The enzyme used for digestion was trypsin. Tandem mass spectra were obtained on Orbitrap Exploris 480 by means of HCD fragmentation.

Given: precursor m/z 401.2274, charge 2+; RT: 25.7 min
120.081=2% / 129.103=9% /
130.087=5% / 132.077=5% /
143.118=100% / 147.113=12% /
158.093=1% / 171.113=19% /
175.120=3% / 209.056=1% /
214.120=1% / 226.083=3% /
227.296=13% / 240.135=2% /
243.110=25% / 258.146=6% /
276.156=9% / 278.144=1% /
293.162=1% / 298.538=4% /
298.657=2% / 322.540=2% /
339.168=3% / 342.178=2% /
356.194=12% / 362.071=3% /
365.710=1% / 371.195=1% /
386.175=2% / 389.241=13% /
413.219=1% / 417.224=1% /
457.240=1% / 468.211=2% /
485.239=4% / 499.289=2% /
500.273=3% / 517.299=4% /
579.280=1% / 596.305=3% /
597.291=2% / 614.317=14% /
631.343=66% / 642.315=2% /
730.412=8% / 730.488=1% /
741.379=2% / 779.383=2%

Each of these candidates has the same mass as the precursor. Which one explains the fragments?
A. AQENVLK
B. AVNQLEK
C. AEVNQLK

Best fit: B
Matching the b and y ions to the spectrum gives 3 for A, 9 for B and 3 for C.

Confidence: 0.99
Fragment matches: a2 (143.118), y5 (631.343), int. NQ (243.110), b2 (171.113), y5-NH3 (614.317), y3 (389.241), y1 (147.113), int. NQL (356.194), y1-H2O (129.103), y2 (276.156), y6 (730.412), y2-H2O (258.146), y1-NH3 (130.087), y4 (517.299), int. NQLE (485.239), y4-NH3 (500.273), y4-H2O (499.289), int. VNQ (342.178), int. VN (214.120), int. QLE (371.195), y6++ (365.710), b4 (413.219)